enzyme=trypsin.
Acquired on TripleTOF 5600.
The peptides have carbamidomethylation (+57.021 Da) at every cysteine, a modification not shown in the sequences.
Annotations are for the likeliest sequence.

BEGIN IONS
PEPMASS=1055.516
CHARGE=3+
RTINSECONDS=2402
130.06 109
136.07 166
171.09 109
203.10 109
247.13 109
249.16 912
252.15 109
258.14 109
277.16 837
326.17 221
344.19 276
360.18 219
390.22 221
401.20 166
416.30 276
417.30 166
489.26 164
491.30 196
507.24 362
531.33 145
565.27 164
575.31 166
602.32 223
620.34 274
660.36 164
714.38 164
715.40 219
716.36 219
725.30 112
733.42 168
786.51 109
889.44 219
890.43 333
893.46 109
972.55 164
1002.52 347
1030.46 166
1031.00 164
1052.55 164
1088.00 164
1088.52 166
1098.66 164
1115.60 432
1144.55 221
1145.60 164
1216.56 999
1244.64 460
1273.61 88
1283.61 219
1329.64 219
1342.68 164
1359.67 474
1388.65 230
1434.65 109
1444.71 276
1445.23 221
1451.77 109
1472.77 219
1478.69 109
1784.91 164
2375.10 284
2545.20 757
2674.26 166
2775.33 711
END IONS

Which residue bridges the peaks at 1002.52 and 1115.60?
It works out to 113.08, which fits leucine or isoleucine (L/I) (residue mass 113.08).

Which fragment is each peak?
y(3): 416.30
y(4): 531.33
y(5): 660.36
y(7): 889.44
y(8): 1002.52
y(9): 1115.60
y(10): 1244.64
y(11): 1359.67
y(12): 1472.77
y(15): 1784.91
y(17)^2+: 1030.46
y(18)^2+: 1088.00
y(19)^2+: 1144.55
y(20): 2375.10
y(21)^2+: 1216.56
y(22): 2545.20
y(23): 2674.26
y(24): 2775.33
y(25)^2+: 1444.71
b(2): 277.16
b(5): 620.34
b(6): 733.42
b(5)-H2O: 602.32
b(6)-H2O: 715.40
b(9)-H2O: 972.55
a(2): 249.16
internal IGS: 258.14
Y immonium: 136.07

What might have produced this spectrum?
{"IYITEIGSIDCDSPQIDELINDEDRIK": "99%"}

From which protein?
Beta-glucosidase 24-like isoform X1 (E6C27_scaffold135G002420, A0A5A7UK08), residues 556 to 582; the same sequence is also encoded elsewhere (other genes: 1).

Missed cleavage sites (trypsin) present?
Yes: after R25 (1 in all).

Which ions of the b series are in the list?
b2, b5 and b6.